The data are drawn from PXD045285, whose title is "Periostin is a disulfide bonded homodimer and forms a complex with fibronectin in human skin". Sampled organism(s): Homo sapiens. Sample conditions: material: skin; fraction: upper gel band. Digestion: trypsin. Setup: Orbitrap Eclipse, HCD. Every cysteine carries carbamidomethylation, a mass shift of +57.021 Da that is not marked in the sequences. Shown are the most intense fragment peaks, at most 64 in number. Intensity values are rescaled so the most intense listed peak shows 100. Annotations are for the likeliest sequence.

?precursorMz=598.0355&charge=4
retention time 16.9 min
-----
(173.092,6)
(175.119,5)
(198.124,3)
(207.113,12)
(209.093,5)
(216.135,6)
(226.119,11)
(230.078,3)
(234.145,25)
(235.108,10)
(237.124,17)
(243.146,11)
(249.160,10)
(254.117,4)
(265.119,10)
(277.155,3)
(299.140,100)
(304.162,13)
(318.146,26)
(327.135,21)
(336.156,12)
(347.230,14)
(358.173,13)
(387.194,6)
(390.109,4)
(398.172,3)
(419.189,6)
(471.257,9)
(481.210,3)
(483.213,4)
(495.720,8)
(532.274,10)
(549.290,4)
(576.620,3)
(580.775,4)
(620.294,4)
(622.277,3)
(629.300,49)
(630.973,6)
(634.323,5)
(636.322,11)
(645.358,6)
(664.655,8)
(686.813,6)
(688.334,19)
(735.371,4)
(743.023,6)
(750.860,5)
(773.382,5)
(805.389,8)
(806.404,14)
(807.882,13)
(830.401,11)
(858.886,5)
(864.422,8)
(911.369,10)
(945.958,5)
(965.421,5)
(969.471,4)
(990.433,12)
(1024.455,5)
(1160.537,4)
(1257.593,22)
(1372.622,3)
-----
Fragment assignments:
234.145	y2 +SK
347.230	y3 +I
549.290	y5 +SD
636.322	y6 +S
773.382	y7 +H
387.194	y7²⁺
830.401	y8 +G
990.433	y9 +C
495.720	y9²⁺
1160.537	y11 +GL
580.775	y11²⁺
1257.593	y12 +P
629.300	y12²⁺
1372.622	y13 +D
686.813	y13²⁺
750.860	y14²⁺ +K
807.882	y15²⁺ +N
864.422	y16²⁺ +I
576.620	y16³⁺
945.958	y17²⁺ +Y
630.973	y17³⁺
664.655	y18³⁺ +T
688.334	y19³⁺ +A
327.135	b2 +YY
398.172	b3 +A
216.135	y2-H2O
620.294	y12-H2O²⁺
481.210	b4-H2O
299.140	a2
173.092	AT internal
207.113	YA-CO internal
235.108	YA internal
237.124	TY-CO internal
243.146	NK internal
249.160	YI-CO internal
265.119	TY internal
277.155	YI internal
318.146	YAT-H2O internal
336.156	YAT internal
358.173	NKD internal
471.257	INKD internal
622.277	PGLCGH internal
Candidate: YYATYINKDPGLCGHSSDISK
Conf.: confident, 99%
Theoretical neutral mass: 2388.1056 Da; Backbone bonds with an ion: 16 of 20; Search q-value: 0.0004; Stretches of unproven order: G11-L12, S17-D18, S20-K21